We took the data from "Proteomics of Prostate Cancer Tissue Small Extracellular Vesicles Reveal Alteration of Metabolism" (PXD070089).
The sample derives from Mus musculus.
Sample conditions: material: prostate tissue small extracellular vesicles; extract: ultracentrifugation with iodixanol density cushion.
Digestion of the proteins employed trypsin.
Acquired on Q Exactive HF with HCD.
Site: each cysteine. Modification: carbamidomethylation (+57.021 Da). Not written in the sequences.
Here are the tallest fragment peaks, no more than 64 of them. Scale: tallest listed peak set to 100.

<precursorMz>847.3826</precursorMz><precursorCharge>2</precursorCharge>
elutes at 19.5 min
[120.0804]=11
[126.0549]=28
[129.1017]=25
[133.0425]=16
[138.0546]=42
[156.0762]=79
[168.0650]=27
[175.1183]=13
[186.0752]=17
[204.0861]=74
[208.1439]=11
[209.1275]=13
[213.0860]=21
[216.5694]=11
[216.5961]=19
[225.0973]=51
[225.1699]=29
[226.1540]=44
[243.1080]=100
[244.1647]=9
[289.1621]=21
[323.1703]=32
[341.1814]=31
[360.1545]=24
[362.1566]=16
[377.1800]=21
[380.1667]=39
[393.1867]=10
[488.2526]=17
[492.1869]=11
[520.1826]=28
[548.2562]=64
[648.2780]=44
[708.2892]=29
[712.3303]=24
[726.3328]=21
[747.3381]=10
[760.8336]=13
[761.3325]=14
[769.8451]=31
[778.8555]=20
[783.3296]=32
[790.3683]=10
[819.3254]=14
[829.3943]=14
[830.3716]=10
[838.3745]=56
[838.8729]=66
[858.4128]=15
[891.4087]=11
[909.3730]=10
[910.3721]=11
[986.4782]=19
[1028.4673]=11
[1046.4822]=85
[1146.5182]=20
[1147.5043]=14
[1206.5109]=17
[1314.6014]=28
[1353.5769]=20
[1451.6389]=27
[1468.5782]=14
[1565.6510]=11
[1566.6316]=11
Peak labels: [(243.1080, "y2"), (1046.4822, "y9"), (156.0762, "y1"), (838.8729, "prec-NH3(2+)"), (548.2562, "y5"), (838.3745, "prec-H2O(2+)"), (225.0973, "y2-H2O"), (648.2780, "b5"), (226.1540, "b2"), (380.1667, "y3"), (323.1703, "b3-H2O"), (783.3296, "y13(2+)"), (341.1814, "b3"), (769.8451, "b13(2+)"), (708.2892, "y6"), (520.1826, "PDFC internal"), (1314.6014, "b11"), (1451.6389, "b12"), (360.1545, "PDF internal"), (213.0860, "PD internal"), (726.3328, "b12(2+)"), (1353.5769, "y11"), (986.4782, "b8"), (1206.5109, "y10"), (488.2526, "b4"), (362.1566, "y3-H2O"), (133.0425, "imm(C(cam))"), (858.4128, "b7"), (761.3325, "b13-NH3(2+)"), (819.3254, "y7-NH3"), (760.8336, "b13-H2O(2+)"), (209.1275, "b2-NH3"), (208.1439, "b2-H2O"), (120.0804, "imm(F)"), (1565.6510, "y13"), (1028.4673, "y9-H2O"), (393.1867, "PAHS internal")]
Proposed peptides:
  KPDFCPLQCPAHSH 0.99
Modified residues: only the fixed ones
Calculated mass: 1692.7501 Da
Precursor mass error: +0.3 ppm
Matched intensity: 69%
Bonds covered: 11 of 13
Termini: one end was not made by the enzyme
Order taken from the database: P6-L7, P10-A11